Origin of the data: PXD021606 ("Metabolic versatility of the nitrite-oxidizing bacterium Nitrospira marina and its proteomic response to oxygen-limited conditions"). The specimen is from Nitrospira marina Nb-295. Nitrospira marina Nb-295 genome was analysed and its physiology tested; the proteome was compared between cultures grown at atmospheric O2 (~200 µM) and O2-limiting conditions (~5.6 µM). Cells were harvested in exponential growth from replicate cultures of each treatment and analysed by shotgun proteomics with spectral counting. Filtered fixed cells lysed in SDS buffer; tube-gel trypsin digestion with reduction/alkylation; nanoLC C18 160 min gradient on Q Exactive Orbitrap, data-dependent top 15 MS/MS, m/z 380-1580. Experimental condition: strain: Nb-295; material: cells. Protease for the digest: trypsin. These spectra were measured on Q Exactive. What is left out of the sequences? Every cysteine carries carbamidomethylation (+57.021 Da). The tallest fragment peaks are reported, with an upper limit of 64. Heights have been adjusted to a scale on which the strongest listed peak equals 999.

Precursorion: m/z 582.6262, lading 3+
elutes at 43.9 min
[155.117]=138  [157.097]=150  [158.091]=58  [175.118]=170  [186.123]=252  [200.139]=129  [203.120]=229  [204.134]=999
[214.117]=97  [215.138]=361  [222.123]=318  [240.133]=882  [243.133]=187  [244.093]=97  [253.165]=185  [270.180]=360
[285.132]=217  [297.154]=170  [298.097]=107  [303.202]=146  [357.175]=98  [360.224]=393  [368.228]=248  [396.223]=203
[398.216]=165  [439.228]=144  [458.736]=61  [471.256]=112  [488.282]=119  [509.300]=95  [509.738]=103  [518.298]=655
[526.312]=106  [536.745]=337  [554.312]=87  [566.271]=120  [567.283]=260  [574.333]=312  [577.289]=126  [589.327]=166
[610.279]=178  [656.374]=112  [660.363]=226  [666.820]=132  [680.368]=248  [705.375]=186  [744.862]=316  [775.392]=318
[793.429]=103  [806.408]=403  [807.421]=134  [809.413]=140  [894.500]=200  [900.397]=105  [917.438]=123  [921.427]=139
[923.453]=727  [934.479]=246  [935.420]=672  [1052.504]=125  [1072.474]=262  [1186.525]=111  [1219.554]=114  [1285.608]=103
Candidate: EKGVLFHCDATQGVGK, 0.99
Elemental formula: C75H120N22O24S | Theoretical neutral mass: 1744.8567 Da | Mass error: +0.1 ppm | Explained intensity: 51% | Bond coverage: 12 of 15
Peak labels: 204.134 -> y2, 303.202 -> y3, 360.224 -> y4, 488.282 -> y5, 589.327 -> y6, 660.363 -> y7, 775.392 -> y8, 935.420 -> y9, 1072.474 -> y10, 536.745 -> y10++, 1219.554 -> y11, 610.279 -> y11++, 666.820 -> y12++, 744.862 -> y14++, 186.123 -> y2-H2O, 471.256 -> y5-NH3, 240.133 -> b2-H2O, 297.154 -> b3-H2O, 396.223 -> b4-H2O, 509.300 -> b5-H2O, 656.374 -> b6-H2O, 793.429 -> b7-H2O, 157.097 -> internal GV, 214.117 -> internal GVG, 270.180 -> internal GVL, 285.132 -> internal FH, 298.097 -> internal HC, 398.216 -> internal LFH